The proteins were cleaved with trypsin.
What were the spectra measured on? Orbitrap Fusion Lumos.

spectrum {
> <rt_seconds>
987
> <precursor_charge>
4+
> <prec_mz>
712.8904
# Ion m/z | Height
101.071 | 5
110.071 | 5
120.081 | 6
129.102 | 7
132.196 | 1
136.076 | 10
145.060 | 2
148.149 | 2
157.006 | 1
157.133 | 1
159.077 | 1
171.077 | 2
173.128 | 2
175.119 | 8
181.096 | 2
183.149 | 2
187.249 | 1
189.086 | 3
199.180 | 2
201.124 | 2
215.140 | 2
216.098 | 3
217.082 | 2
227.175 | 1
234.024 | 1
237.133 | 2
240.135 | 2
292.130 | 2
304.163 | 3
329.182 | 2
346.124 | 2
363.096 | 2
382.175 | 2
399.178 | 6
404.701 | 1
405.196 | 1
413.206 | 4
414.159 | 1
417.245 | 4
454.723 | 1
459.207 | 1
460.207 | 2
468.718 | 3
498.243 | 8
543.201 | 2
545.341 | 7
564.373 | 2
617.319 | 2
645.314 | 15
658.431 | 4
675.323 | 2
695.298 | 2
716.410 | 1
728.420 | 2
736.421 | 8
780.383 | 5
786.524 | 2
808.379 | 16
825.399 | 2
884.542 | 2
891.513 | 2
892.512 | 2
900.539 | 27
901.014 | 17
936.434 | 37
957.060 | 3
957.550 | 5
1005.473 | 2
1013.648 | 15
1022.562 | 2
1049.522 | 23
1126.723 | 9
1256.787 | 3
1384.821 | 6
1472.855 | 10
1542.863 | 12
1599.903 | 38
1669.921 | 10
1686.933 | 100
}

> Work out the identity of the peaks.
175.119 [y1]; 304.163 [y2]; 417.245 [y3]; 545.341 [y4]; 658.431 [y5]; 786.524 [y6]; 1013.648 [y8]; 1126.723 [y9]; 1384.821 [y11]; 736.421 [y12²⁺]; 1542.863 [y13]; 1599.903 [y14]; 1686.933 [y15]; 957.060 [y17²⁺]; 399.178 [b3]; 498.243 [b4]; 645.314 [b5]; 808.379 [b6]; 936.434 [b7]; 468.718 [b7²⁺]; 1049.522 [b8]; 1669.921 [y15-NH3]; 891.513 [y16-H2O²⁺]; 460.207 [b7-NH3²⁺]; 617.319 [a5]; 780.383 [a6]; 145.060 [internal-SG]; 159.077 [internal-AS]; 173.128 [internal-LS-CO]; 189.086 [internal-SE-CO]; 199.180 [internal-LL-CO]; 201.124 [internal-LS]; 216.098 [internal-SGA]; 217.082 [internal-SE]; 227.175 [internal-LL]; 237.133 [internal-HV]; 292.130 [internal-YQ]; 329.182 [internal-LSGA]; 346.124 [internal-SEE]; 459.207 [internal-SEEL]; 101.071 [immonium Q]; 110.071 [immonium H]; 120.081 [immonium F]; 136.076 [immonium Y]

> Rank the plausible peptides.
1. NFHVFYQLLSGASEELLNKLKLER	99%

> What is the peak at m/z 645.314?
The ion at m/z 645.314 is b5, corresponding to the first 5 residues (NFHVF), charge 1+.

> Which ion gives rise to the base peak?
m/z 1686.933 is identified as y15, representing the last 15 residues (SGASEELLNKLKLER), charge 1+.

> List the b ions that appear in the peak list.
b3, b4, b5, b6, b7 and b8.

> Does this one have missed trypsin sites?
Missed cleavage count: 2; located after K19 and K21.